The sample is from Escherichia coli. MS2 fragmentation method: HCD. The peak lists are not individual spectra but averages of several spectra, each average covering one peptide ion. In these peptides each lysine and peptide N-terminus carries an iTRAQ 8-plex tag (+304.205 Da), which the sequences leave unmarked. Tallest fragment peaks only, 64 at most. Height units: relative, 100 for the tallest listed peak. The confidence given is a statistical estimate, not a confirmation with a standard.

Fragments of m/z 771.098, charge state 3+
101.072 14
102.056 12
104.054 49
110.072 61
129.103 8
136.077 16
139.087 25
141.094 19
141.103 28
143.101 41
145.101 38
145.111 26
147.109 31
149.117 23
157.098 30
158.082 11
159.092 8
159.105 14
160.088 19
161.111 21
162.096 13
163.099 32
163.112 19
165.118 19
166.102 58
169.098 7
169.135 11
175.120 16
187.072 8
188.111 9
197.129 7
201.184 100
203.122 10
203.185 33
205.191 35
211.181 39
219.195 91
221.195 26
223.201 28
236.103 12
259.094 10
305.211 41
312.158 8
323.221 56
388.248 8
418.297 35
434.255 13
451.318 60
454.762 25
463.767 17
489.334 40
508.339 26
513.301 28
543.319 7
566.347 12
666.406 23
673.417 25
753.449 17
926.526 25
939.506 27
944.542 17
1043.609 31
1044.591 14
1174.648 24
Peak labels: y1 (451.318) | imm(M) (104.054) | tag ion (305.211) | b2 (489.334) | b1 (418.297) | b8 (1043.609) | y7 (939.506) | y2 (508.339) | b7-H2O (926.526) | b4 (673.417) | b9 (1174.648) | y4 (666.406) | y5 (753.449) | b7 (944.542) | imm(E) (102.056)
Rank 1: IAPSPSSVMVVGESGTGK [99%]
PTMs: only the fixed ones | Chemical formula: C86[13C]14H171N25[15N]2O32S | Intensity explained: 27% | Bond coverage: 11 of 17 | From protein: Putative uric acid sigma-54-dependent transcriptional regulator UacR (uacR, Q46802) | Residues: 289-306 | Taxon: Escherichia coli